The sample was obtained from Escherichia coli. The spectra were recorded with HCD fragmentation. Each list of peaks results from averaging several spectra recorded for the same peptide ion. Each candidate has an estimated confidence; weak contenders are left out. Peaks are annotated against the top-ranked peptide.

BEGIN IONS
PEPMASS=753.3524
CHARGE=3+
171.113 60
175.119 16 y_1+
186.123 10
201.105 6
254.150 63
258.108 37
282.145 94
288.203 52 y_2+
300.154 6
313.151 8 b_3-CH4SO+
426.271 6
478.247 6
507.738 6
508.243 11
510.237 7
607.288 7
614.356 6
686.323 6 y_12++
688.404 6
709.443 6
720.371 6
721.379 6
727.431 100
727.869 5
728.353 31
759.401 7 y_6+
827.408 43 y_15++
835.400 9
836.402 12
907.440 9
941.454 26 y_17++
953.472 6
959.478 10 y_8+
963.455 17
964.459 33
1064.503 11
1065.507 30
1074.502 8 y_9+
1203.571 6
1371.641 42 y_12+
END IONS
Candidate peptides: {"M[Oxidation]TQPMPGKPAEDAENELDIR": "80%", "MTQPM[Oxidation]PGKPAEDAENELDIR": "10%"}
Species: Escherichia coli